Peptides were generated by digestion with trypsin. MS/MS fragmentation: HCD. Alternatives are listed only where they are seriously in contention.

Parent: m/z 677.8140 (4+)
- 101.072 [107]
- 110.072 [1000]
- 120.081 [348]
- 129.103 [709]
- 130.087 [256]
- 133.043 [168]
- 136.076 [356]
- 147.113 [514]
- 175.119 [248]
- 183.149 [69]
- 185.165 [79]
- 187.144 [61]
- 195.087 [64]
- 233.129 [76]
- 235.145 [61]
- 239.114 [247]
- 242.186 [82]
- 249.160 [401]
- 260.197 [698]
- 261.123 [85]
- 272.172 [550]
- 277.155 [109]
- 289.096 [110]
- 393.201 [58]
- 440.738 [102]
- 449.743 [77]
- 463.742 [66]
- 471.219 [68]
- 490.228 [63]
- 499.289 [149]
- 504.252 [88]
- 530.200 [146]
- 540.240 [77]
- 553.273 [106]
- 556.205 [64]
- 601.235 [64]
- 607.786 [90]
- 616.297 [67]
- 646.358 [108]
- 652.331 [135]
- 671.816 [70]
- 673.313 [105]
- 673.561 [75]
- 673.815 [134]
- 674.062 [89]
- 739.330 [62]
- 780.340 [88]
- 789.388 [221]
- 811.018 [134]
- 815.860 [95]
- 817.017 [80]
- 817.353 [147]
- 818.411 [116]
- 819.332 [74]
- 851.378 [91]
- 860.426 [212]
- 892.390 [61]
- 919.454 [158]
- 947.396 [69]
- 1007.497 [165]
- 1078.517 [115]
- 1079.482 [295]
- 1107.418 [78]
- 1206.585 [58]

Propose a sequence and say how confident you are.
HTGEKPYLC(cam)QQC(cam)GAAFAHNYDLK
Assignment confidence: 0.99

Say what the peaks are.
101.072 Imm-Q, 110.072 Imm-H, 120.081 Imm-F, 129.103 y1-H2O, 130.087 y1-NH3, 133.043 Imm-C(cam), 136.076 Imm-Y, 147.113 y1, 233.129 internal-PY-CO, 239.114 b2, 242.186 y2-H2O, 249.160 internal-YL-CO, 260.197 y2, 261.123 internal-PY, 277.155 internal-YL, 289.096 internal-C(cam)Q, 463.742 b8^2, 504.252 y8^2, 530.200 internal-HNYD, 553.273 b5, 607.786 b10^2, 652.331 y5, 671.816 b11^2, 673.313 p-H2O^4, 673.561 p-NH3^4, 673.815 p-NH3^4 isotope, 674.062 p-NH3^4 2nd isotope, 739.330 y13-NH3^2, 780.340 b13^2, 789.388 y6, 815.860 b14^2, 817.017 b21^3, 817.353 b21^3 isotope, 851.378 b15^2, 860.426 y7, 1007.497 y8, 1206.585 y11